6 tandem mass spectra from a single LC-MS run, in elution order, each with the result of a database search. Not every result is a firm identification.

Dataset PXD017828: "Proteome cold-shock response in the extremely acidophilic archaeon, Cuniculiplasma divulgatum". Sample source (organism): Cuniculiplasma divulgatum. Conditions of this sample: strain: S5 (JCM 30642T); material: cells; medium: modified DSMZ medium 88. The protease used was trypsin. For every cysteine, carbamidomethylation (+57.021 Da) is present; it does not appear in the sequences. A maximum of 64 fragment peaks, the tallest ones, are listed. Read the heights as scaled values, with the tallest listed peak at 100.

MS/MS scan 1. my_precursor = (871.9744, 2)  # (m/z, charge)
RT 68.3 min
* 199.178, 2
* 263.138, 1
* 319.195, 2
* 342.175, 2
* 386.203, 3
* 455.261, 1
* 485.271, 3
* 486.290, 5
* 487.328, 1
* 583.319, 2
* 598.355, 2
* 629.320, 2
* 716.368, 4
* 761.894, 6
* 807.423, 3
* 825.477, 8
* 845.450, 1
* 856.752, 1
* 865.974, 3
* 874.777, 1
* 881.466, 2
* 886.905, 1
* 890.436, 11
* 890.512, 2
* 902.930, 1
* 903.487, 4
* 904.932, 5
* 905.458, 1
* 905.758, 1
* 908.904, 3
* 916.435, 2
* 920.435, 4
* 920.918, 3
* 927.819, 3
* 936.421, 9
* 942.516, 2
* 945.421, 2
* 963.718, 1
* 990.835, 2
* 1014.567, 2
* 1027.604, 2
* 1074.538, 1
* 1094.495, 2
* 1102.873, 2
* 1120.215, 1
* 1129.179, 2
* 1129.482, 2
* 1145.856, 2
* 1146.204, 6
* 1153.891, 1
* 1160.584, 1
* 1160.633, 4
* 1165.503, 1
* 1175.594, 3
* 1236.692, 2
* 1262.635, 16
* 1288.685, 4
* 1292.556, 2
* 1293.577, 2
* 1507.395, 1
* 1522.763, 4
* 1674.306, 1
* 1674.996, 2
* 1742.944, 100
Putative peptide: INNIQFAILSPDEIR (0.90)
Modified residues: none | From protein: DNA-directed RNA polymerase subunit Rpo1N (rpo1N, A0A1R4A8L9) | Observed mass: 1741.934 Da
Marked peaks:
* 199.178, 2 "unassigned"
* 263.138, 1 "unassigned"
* 319.195, 2 "unassigned"
* 342.175, 2 "b3"
* 386.203, 3 "unassigned"
* 455.261, 1 "b4"
* 485.271, 3 "unassigned"
* 486.290, 5 "unassigned"
* 487.328, 1 "unassigned"
* 583.319, 2 "b5"
* 598.355, 2 "unassigned"
* 629.320, 2 "y5"
* 716.368, 4 "y6"
* 761.894, 6 "unassigned"
* 807.423, 3 "unassigned"
* 825.477, 8 "unassigned"
* 845.450, 1 "unassigned"
* 856.752, 1 "unassigned"
* 865.974, 3 "unassigned"
* 874.777, 1 "unassigned"
* 881.466, 2 "unassigned"
* 886.905, 1 "unassigned"
* 890.436, 11 "unassigned"
* 890.512, 2 "unassigned"
* 902.930, 1 "unassigned"
* 903.487, 4 "unassigned"
* 904.932, 5 "unassigned"
* 905.458, 1 "unassigned"
* 905.758, 1 "unassigned"
* 908.904, 3 "unassigned"
* 916.435, 2 "unassigned"
* 920.435, 4 "unassigned"
* 920.918, 3 "unassigned"
* 927.819, 3 "unassigned"
* 936.421, 9 "unassigned"
* 942.516, 2 "y8"
* 945.421, 2 "unassigned"
* 963.718, 1 "unassigned"
* 990.835, 2 "unassigned"
* 1014.567, 2 "unassigned"
* 1027.604, 2 "b9"
* 1074.538, 1 "unassigned"
* 1094.495, 2 "unassigned"
* 1102.873, 2 "unassigned"
* 1120.215, 1 "unassigned"
* 1129.179, 2 "unassigned"
* 1129.482, 2 "unassigned"
* 1145.856, 2 "unassigned"
* 1146.204, 6 "unassigned"
* 1153.891, 1 "unassigned"
* 1160.584, 1 "unassigned"
* 1160.633, 4 "y10"
* 1165.503, 1 "unassigned"
* 1175.594, 3 "unassigned"
* 1236.692, 2 "unassigned"
* 1262.635, 16 "unassigned"
* 1288.685, 4 "y11"
* 1292.556, 2 "unassigned"
* 1293.577, 2 "unassigned"
* 1507.395, 1 "unassigned"
* 1522.763, 4 "unassigned"
* 1674.306, 1 "unassigned"
* 1674.996, 2 "unassigned"
* 1742.944, 100 "prec"

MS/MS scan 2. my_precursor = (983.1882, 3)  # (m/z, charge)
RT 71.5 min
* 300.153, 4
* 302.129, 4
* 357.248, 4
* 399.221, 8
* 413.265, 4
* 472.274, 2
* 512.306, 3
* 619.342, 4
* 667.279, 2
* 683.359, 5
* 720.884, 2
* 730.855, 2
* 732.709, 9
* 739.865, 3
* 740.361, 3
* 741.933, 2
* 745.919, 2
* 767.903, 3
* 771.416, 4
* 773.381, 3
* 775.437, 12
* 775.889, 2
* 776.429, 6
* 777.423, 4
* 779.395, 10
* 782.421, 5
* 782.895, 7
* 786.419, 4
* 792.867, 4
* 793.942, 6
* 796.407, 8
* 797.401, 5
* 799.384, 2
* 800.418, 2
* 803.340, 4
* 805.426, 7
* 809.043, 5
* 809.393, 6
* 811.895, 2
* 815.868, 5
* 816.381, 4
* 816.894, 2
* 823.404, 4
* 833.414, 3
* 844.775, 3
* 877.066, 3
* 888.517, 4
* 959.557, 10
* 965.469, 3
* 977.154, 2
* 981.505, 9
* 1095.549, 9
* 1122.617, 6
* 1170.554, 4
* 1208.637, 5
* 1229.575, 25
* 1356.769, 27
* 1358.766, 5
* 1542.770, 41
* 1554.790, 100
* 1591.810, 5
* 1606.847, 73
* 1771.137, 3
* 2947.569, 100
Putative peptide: VQIGGHVNLSEDQTIPVEESVIILTEK (0.60); or something unlisted (0.40)
Observed mass: 2946.543 Da
Marked peaks:
* 300.153, 4 "unassigned"
* 302.129, 4 "unassigned"
* 357.248, 4 "unassigned"
* 399.221, 8 "unassigned"
* 413.265, 4 "unassigned"
* 472.274, 2 "y4-H2O"
* 512.306, 3 "unassigned"
* 619.342, 4 "unassigned"
* 667.279, 2 "unassigned"
* 683.359, 5 "unassigned"
* 720.884, 2 "unassigned"
* 730.855, 2 "b14-H2O++"
* 732.709, 9 "unassigned"
* 739.865, 3 "b14++"
* 740.361, 3 "b14++ isotope"
* 741.933, 2 "unassigned"
* 745.919, 2 "unassigned"
* 767.903, 3 "unassigned"
* 771.416, 4 "unassigned"
* 773.381, 3 "unassigned"
* 775.437, 12 "unassigned"
* 775.889, 2 "unassigned"
* 776.429, 6 "unassigned"
* 777.423, 4 "unassigned"
* 779.395, 10 "unassigned"
* 782.421, 5 "unassigned"
* 782.895, 7 "unassigned"
* 786.419, 4 "unassigned"
* 792.867, 4 "unassigned"
* 793.942, 6 "unassigned"
* 796.407, 8 "b15++"
* 797.401, 5 "unassigned"
* 799.384, 2 "unassigned"
* 800.418, 2 "unassigned"
* 803.340, 4 "unassigned"
* 805.426, 7 "b8"
* 809.043, 5 "unassigned"
* 809.393, 6 "unassigned"
* 811.895, 2 "unassigned"
* 815.868, 5 "unassigned"
* 816.381, 4 "unassigned"
* 816.894, 2 "unassigned"
* 823.404, 4 "unassigned"
* 833.414, 3 "unassigned"
* 844.775, 3 "unassigned"
* 877.066, 3 "unassigned"
* 888.517, 4 "unassigned"
* 959.557, 10 "unassigned"
* 965.469, 3 "unassigned"
* 977.154, 2 "unassigned"
* 981.505, 9 "unassigned"
* 1095.549, 9 "unassigned"
* 1122.617, 6 "unassigned"
* 1170.554, 4 "unassigned"
* 1208.637, 5 "unassigned"
* 1229.575, 25 "unassigned"
* 1356.769, 27 "y12"
* 1358.766, 5 "unassigned"
* 1542.770, 41 "unassigned"
* 1554.790, 100 "unassigned"
* 1591.810, 5 "b15"
* 1606.847, 73 "unassigned"
* 1771.137, 3 "unassigned"
* 2947.569, 100 "prec"

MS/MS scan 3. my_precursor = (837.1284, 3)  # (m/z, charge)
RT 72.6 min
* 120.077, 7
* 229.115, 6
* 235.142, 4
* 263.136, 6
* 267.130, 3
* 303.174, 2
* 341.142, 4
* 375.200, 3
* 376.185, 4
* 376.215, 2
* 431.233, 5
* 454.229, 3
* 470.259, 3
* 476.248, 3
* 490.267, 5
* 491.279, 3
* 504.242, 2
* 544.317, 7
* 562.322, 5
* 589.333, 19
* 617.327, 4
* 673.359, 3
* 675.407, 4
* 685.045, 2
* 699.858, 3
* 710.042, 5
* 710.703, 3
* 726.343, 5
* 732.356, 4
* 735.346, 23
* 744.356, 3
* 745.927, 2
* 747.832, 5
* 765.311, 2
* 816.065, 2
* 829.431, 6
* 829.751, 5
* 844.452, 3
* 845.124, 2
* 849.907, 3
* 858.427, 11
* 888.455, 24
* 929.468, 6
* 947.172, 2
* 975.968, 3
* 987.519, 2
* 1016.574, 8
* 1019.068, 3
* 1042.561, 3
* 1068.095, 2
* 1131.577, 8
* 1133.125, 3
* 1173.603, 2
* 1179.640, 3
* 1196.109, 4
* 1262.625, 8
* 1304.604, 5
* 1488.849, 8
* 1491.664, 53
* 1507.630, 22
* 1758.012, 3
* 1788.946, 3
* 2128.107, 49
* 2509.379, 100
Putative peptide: VFQVDYGVIPEKPPLFPLPPEK (0.60); or something unlisted (0.40)
Observed mass: 2508.363 Da
Marked peaks:
* 120.077, 7 "unassigned"
* 229.115, 6 "unassigned"
* 235.142, 4 "unassigned"
* 263.136, 6 "unassigned"
* 267.130, 3 "unassigned"
* 303.174, 2 "unassigned"
* 341.142, 4 "unassigned"
* 375.200, 3 "b3"
* 376.185, 4 "unassigned"
* 376.215, 2 "unassigned"
* 431.233, 5 "unassigned"
* 454.229, 3 "unassigned"
* 470.259, 3 "y4"
* 476.248, 3 "unassigned"
* 490.267, 5 "unassigned"
* 491.279, 3 "unassigned"
* 504.242, 2 "unassigned"
* 544.317, 7 "unassigned"
* 562.322, 5 "unassigned"
* 589.333, 19 "unassigned"
* 617.327, 4 "unassigned"
* 673.359, 3 "unassigned"
* 675.407, 4 "unassigned"
* 685.045, 2 "unassigned"
* 699.858, 3 "unassigned"
* 710.042, 5 "unassigned"
* 710.703, 3 "unassigned"
* 726.343, 5 "unassigned"
* 732.356, 4 "unassigned"
* 735.346, 23 "b6-NH3"
* 744.356, 3 "unassigned"
* 745.927, 2 "unassigned"
* 747.832, 5 "unassigned"
* 765.311, 2 "unassigned"
* 816.065, 2 "unassigned"
* 829.431, 6 "unassigned"
* 829.751, 5 "unassigned"
* 844.452, 3 "unassigned"
* 845.124, 2 "unassigned"
* 849.907, 3 "unassigned"
* 858.427, 11 "unassigned"
* 888.455, 24 "unassigned"
* 929.468, 6 "unassigned"
* 947.172, 2 "unassigned"
* 975.968, 3 "unassigned"
* 987.519, 2 "unassigned"
* 1016.574, 8 "unassigned"
* 1019.068, 3 "unassigned"
* 1042.561, 3 "unassigned"
* 1068.095, 2 "y19++"
* 1131.577, 8 "unassigned"
* 1133.125, 3 "unassigned"
* 1173.603, 2 "b21-NH3++"
* 1179.640, 3 "unassigned"
* 1196.109, 4 "unassigned"
* 1262.625, 8 "unassigned"
* 1304.604, 5 "unassigned"
* 1488.849, 8 "y13"
* 1491.664, 53 "unassigned"
* 1507.630, 22 "unassigned"
* 1758.012, 3 "y16"
* 1788.946, 3 "unassigned"
* 2128.107, 49 "unassigned"
* 2509.379, 100 "prec"

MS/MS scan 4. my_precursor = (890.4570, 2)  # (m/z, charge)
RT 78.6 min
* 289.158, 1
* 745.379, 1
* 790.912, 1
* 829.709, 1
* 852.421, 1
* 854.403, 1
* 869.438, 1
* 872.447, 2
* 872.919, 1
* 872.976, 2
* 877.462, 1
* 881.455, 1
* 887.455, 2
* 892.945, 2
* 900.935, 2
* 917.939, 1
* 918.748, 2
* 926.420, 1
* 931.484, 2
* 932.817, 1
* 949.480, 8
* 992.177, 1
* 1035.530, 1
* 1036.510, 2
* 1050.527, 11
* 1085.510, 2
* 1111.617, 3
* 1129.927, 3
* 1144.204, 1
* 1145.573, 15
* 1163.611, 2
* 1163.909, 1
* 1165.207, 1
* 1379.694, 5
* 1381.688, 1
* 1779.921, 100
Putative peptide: SLSISELTGFDDLLGGR (0.90)
Modified residues: none | From protein: Bifunctional phosphoribosylaminoimidazolecarboxamide formyltransferase/IMP cyclohydrolase (CPM_0005, A0A1N5RY64) | Observed mass: 1778.899 Da
Marked peaks:
* 289.158, 1 "y3"
* 745.379, 1 "y7"
* 790.912, 1 "unassigned"
* 829.709, 1 "unassigned"
* 852.421, 1 "unassigned"
* 854.403, 1 "unassigned"
* 869.438, 1 "unassigned"
* 872.447, 2 "unassigned"
* 872.919, 1 "unassigned"
* 872.976, 2 "unassigned"
* 877.462, 1 "unassigned"
* 881.455, 1 "prec-H2O++"
* 887.455, 2 "unassigned"
* 892.945, 2 "unassigned"
* 900.935, 2 "unassigned"
* 917.939, 1 "unassigned"
* 918.748, 2 "unassigned"
* 926.420, 1 "unassigned"
* 931.484, 2 "unassigned"
* 932.817, 1 "unassigned"
* 949.480, 8 "y9"
* 992.177, 1 "unassigned"
* 1035.530, 1 "b10"
* 1036.510, 2 "unassigned"
* 1050.527, 11 "y10"
* 1085.510, 2 "unassigned"
* 1111.617, 3 "unassigned"
* 1129.927, 3 "unassigned"
* 1144.204, 1 "unassigned"
* 1145.573, 15 "y11-H2O"
* 1163.611, 2 "y11"
* 1163.909, 1 "unassigned"
* 1165.207, 1 "unassigned"
* 1379.694, 5 "y13"
* 1381.688, 1 "unassigned"
* 1779.921, 100 "prec"

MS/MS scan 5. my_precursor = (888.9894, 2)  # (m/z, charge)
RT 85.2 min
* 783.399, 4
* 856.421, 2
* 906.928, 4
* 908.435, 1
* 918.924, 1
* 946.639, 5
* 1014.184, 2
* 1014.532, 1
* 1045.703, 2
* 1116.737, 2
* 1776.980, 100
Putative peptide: GTSDDGQAVFLSLLLLK (0.60); or something unlisted (0.40)
Observed mass: 1775.964 Da
Marked peaks:
* 783.399, 4 "unassigned"
* 856.421, 2 "unassigned"
* 906.928, 4 "unassigned"
* 908.435, 1 "unassigned"
* 918.924, 1 "unassigned"
* 946.639, 5 "y8"
* 1014.184, 2 "unassigned"
* 1014.532, 1 "unassigned"
* 1045.703, 2 "y9"
* 1116.737, 2 "y10"
* 1776.980, 100 "prec"

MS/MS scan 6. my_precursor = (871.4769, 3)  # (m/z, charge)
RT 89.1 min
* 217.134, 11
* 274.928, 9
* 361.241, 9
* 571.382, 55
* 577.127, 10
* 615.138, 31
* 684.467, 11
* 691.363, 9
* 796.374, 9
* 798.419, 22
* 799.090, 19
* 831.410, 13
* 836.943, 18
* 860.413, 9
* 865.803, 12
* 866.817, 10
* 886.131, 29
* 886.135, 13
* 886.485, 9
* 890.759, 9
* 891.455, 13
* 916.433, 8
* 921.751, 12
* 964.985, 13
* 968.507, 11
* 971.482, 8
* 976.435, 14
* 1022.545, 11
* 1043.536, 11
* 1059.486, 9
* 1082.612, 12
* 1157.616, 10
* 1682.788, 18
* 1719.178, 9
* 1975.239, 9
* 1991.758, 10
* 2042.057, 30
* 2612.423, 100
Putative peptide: IMIDPVDIAILEYDNNVIPITIK (0.60); or something unlisted (0.40)
Observed mass: 2611.409 Da
Marked peaks:
* 217.134, 11 "a2"
* 274.928, 9 "unassigned"
* 361.241, 9 "y3"
* 571.382, 55 "y5"
* 577.127, 10 "unassigned"
* 615.138, 31 "unassigned"
* 684.467, 11 "y6"
* 691.363, 9 "unassigned"
* 796.374, 9 "unassigned"
* 798.419, 22 "unassigned"
* 799.090, 19 "unassigned"
* 831.410, 13 "unassigned"
* 836.943, 18 "unassigned"
* 860.413, 9 "unassigned"
* 865.803, 12 "prec-NH3+++"
* 866.817, 10 "unassigned"
* 886.131, 29 "unassigned"
* 886.135, 13 "unassigned"
* 886.485, 9 "unassigned"
* 890.759, 9 "unassigned"
* 891.455, 13 "unassigned"
* 916.433, 8 "unassigned"
* 921.751, 12 "unassigned"
* 964.985, 13 "unassigned"
* 968.507, 11 "b9"
* 971.482, 8 "unassigned"
* 976.435, 14 "unassigned"
* 1022.545, 11 "unassigned"
* 1043.536, 11 "unassigned"
* 1059.486, 9 "unassigned"
* 1082.612, 12 "unassigned"
* 1157.616, 10 "unassigned"
* 1682.788, 18 "unassigned"
* 1719.178, 9 "unassigned"
* 1975.239, 9 "unassigned"
* 1991.758, 10 "unassigned"
* 2042.057, 30 "b18"
* 2612.423, 100 "prec"